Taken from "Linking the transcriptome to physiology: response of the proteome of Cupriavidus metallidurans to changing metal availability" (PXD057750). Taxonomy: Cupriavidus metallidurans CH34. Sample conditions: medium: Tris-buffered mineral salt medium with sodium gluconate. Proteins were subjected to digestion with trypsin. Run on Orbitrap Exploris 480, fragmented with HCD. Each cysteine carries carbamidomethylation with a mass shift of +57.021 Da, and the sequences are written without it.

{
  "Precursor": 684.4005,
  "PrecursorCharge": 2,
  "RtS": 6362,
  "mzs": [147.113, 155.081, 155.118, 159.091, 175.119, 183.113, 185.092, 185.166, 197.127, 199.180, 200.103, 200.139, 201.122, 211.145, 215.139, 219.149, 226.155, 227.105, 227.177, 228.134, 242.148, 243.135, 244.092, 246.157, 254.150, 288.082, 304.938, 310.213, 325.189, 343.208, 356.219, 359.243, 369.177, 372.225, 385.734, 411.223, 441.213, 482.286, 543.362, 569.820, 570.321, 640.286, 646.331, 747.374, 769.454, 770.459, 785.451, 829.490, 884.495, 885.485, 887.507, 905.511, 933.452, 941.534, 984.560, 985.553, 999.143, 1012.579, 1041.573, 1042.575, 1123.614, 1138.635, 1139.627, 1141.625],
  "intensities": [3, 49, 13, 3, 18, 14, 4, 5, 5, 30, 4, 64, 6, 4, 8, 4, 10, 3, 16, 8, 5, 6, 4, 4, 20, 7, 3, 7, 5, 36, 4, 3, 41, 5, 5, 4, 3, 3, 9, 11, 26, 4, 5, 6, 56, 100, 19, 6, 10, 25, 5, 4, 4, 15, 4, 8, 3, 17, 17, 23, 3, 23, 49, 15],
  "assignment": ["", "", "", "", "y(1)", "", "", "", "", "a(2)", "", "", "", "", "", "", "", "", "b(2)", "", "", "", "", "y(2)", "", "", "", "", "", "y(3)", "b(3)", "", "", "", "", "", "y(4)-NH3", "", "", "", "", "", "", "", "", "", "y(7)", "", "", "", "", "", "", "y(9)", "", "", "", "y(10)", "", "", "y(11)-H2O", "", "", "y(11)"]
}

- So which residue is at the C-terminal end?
  That is arginine (R).

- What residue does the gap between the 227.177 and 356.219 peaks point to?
  The gap equals 129.042 and corresponds to glutamate (E), which has a residue mass of 129.043.

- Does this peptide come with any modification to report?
  None to report.

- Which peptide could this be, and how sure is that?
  {"LLEAGVTLLDPAR": "secure, 99%"}
Likely also present: NLPGVDPEAILAR [z=2] - 228.134 = b(2), 325.189 = b(3), 359.243 = y(3), 543.362 = y(5), 769.454 = y(7)